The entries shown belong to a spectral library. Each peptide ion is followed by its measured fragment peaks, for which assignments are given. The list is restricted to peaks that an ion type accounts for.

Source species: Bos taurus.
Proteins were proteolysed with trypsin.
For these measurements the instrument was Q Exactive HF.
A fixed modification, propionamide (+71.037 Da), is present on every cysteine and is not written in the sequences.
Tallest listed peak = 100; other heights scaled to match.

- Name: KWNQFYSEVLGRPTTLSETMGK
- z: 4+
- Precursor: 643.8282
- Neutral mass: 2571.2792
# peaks
* 186.124 (7) <y2-H2O>
* 189.087 (6) <internal-SE-CO>
* 199.071 (8) <internal-SE-H2O>
* 201.124 (5) <internal-LS>
* 204.135 (30) <y2>
* 217.082 (17) <internal-SE>
* 243.108 (5) <internal-NQ>
* 251.102 (4) <internal-YS>
* 335.175 (16) <y3>
* 390.177 (8) <internal-NQF>
* 436.224 (14) <y4>
* 477.728 (4) <b7++>
* 533.247 (6) <b8-H2O++>
* 540.257 (13) <b4-NH3>
* 557.282 (24) <b4>
* 565.266 (7) <y5>
* 639.330 (80) <y12++>
* 652.297 (17) <y6>
* 676.353 (5) <a5>
* 686.861 (4) <y13-H2O++>
* 687.323 (13) <b5-NH3>
* 695.871 (100) <y13++>
* 704.351 (39) <b5>
* 745.406 (55) <y14++>
* 765.380 (4) <y7>
* 809.926 (23) <y15++>
* 844.432 (6) <y16-H2O++>
* 844.932 (7) <b14-H2O++>
* 850.391 (5) <b6-NH3>
* 853.443 (54) <y16++>
* 867.422 (15) <b6>
* 926.460 (6) <y17-NH3++>
* 934.969 (8) <y17++>
* 954.446 (8) <b7>
* 1064.532 (11) <y10>
* 1083.483 (27) <b8>
* 1182.567 (11) <b9>
$$$$
Probability: 99%